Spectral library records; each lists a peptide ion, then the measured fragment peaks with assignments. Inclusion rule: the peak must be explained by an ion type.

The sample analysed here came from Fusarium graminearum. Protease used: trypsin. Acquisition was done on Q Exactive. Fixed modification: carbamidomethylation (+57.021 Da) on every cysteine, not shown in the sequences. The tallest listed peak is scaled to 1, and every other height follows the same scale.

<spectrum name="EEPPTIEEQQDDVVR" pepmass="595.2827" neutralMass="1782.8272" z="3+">
<mz_values>171.113 175.120 181.098 199.108 231.098 241.082 257.162 259.093 274.188 278.151 296.161 338.135 373.257 409.247 421.216 441.234 488.284 536.237 538.290 603.311 649.322 667.331 713.359 714.347 731.370 763.382 796.376 842.400 859.428 1117.520</mz_values>
<intensity_values>0.109 0.499 0.100 0.112 0.259 0.338 0.114 0.238 0.376 0.316 0.363 0.101 0.460 0.314 0.132 0.096 0.619 0.097 0.613 1.000 0.174 0.561 0.111 0.298 0.858 0.269 0.197 0.300 0.286 0.169</intensity_values>
<ion>"PT-CO internal" "y1" "PT-H2O internal" "PT internal" "a2" "b2-H2O" "y2-NH3" "b2" "y2" "PPT-H2O internal" "PPT internal" "b3-H2O" "y3" "PPTI internal" "y7-H2O++" "PTIE internal" "y4" "b5-H2O" "PPTIE internal" "y5" "b6-H2O" "b6" "y6-H2O" "y6-NH3" "y6" "y13++" "b7" "y7-NH3" "y7" "y9"</ion>
</spectrum>
Certainty: 0.99